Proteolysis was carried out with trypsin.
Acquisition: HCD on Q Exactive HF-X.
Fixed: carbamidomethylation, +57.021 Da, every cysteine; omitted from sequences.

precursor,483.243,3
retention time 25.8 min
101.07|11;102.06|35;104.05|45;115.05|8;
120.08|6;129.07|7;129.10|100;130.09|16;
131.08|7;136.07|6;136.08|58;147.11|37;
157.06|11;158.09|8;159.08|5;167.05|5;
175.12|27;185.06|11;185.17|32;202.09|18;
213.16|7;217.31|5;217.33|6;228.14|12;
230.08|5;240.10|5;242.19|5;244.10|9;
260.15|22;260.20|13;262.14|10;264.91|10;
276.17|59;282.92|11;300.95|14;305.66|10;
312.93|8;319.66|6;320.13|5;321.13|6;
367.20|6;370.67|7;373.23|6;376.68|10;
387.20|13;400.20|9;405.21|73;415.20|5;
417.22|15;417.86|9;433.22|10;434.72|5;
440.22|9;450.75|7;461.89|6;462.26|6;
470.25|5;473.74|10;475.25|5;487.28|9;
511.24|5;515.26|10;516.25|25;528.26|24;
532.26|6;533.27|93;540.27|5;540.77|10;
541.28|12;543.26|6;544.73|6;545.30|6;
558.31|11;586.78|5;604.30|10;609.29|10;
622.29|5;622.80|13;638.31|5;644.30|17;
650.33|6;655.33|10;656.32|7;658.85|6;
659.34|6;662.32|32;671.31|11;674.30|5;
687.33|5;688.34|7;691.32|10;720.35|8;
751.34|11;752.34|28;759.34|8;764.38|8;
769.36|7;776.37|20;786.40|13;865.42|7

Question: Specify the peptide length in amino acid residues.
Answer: 12 residues.

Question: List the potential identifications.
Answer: MKLNANNEQETR (0.99)

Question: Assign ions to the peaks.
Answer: y4+ = 533.27, y3+ = 405.21, y2+ = 276.17, imm. M = 104.05, imm. E = 102.06, y5+ = 662.32, y1+ = 175.12, y4-NH3+ = 516.25, b2+ = 260.15, y6+ = 776.37, y5-H2O+ = 644.30, y3-H2O+ = 387.20, b7+ = 786.40, b5+ = 558.31, imm. Q = 101.07, b6-NH3+ = 655.33, y4-H2O+ = 515.26, b4+ = 487.28, y1-NH3+ = 158.09, y6-NH3+ = 759.34, y11-NH3++ = 650.33, b3+ = 373.23, y11++ = 658.85, b10++ = 586.78, b4-NH3+ = 470.25

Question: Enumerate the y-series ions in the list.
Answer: y1, y2, y3, y4, y5, y6 and y11.

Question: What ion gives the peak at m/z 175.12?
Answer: It is y1+ at m/z 175.12: the last residue (R), charge 1+.

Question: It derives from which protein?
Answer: tRNA threonylcarbamoyladenosine biosynthesis protein TsaE (tsaE, A0AAW9K6X5, Carnobacterium maltaromaticum), residues 1 to 12.

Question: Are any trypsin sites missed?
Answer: The peptide has 1, after K2.